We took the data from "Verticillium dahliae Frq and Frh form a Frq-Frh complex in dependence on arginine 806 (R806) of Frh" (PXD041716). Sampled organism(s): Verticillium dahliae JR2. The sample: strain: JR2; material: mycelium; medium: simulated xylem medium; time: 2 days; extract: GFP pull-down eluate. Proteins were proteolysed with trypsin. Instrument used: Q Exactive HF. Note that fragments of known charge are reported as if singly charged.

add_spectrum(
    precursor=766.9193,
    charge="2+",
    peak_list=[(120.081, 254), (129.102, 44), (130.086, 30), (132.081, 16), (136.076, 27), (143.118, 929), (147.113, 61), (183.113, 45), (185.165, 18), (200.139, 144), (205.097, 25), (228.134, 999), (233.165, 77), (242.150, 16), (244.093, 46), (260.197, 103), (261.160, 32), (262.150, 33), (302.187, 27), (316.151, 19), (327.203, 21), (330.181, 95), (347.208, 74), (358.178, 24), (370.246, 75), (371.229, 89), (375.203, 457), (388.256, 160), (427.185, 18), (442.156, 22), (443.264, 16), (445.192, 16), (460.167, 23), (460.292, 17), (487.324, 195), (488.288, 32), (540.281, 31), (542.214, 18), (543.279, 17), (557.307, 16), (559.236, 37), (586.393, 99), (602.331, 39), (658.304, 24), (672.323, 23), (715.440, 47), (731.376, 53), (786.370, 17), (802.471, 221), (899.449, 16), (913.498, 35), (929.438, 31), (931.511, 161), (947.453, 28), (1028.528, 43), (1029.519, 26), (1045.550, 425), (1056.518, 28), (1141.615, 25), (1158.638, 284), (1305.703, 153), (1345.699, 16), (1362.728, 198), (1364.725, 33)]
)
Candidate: [+57.0215]-LGFLNESEVVQLK
Confidence: 85%
Other candidates: other [15%]
Calculated mass: 1531.8246 Da
Error: -0.4 ppm
Explained intensity: 90%
Observed mass: 1531.824 Da
What each peak is:
immonium F 120.08
y1-H2O 129.10
y1-NH3 130.09
a1 143.12
y1 147.11
a2 200.14
internal GF 205.10
b2 228.13
internal FL-CO 233.17
internal QL 242.15
internal NE 244.09
y2 260.20
internal FL 261.16
internal SEV 316.15
internal VVQ 327.20
a3 347.21
y3-H2O 370.25
y3-NH3 371.23
b3 375.20
y3 388.26
internal ESEV 445.19
internal NESE 460.17
a4 460.29
y4 487.32
b4 488.29
y5 586.39
b5 602.33
y6 715.44
b6 731.38
y7 802.47
y8-H2O 913.50
b8-H2O 929.44
y8 931.51
b8 947.45
y9-NH3 1028.53
y9 1045.55
y10-NH3 1141.62
y10 1158.64
y11 1305.70
y12-NH3 1345.70
y12 1362.73